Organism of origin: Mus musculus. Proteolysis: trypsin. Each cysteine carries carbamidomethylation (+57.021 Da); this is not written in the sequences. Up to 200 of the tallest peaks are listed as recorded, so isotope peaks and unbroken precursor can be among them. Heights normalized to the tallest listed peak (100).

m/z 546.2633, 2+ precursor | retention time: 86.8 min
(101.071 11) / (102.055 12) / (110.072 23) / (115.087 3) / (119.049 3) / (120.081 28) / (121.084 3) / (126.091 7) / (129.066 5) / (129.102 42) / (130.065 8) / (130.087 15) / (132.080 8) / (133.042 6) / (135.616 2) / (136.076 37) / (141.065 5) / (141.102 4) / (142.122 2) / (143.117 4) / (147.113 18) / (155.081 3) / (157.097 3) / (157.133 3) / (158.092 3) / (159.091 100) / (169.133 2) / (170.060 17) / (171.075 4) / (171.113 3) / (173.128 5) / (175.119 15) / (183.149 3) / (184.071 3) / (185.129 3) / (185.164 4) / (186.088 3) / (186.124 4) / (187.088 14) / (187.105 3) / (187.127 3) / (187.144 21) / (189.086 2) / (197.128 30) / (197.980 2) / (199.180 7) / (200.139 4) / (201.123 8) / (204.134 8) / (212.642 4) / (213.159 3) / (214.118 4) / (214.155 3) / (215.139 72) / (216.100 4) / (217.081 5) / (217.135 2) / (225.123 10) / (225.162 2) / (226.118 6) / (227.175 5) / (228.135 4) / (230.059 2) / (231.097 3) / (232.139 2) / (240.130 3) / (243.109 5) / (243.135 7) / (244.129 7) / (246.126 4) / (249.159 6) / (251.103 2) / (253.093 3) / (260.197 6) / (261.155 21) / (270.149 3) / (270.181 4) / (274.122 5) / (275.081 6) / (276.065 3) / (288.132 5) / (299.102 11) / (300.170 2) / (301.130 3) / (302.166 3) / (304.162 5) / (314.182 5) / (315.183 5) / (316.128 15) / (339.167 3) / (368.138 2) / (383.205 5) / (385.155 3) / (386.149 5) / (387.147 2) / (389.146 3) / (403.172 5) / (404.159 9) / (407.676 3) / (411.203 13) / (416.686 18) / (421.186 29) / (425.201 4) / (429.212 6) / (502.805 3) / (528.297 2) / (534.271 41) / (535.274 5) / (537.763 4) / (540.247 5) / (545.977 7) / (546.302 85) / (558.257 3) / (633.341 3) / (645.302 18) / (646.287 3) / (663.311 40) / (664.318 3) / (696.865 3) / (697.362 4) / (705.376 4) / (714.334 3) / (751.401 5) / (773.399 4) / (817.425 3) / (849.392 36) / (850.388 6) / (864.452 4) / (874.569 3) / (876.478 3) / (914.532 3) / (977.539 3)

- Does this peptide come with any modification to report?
  No, there is none to report.

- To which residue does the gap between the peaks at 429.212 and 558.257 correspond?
  Gap 129.045: glutamate (E), residue mass 129.043.

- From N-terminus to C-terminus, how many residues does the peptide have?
  The peptide has 8 residues.

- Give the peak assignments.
  147.113 y1 +K, 261.155 y2 +N, 421.186 y3 +C, 534.271 y4 +L, 663.311 y5 +E, 849.392 y6 +W, 425.201 y6(2+), 243.135 b2 +EL, 429.212 b3 +W, 558.257 b4 +E, 129.102 y1-H2O, 130.087 y1-NH3, 244.129 y2-NH3, 404.159 y3-NH3, 645.302 y5-H2O, 646.287 y5-NH3, 416.686 y6-NH3(2+), 225.123 b2-H2O, 411.203 b3-H2O, 540.247 b4-H2O, 102.055 a1, 215.139 a2, 246.126 internal LC-CO, 274.122 internal LC, 275.081 internal CN, 288.132 internal WE-CO, 300.170 internal LW, 316.128 internal WE, 133.042 imm(C(cam)), 159.091 imm(W), 535.274 y4 iso1, 664.318 y5 iso1, 850.388 y6 iso1

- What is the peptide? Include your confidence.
  ELWELCNK - firm

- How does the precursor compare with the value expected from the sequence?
  The mass error is +0.3 ppm, as the calculated m/z is 546.2631.

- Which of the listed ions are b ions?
  b2, b3 and b4.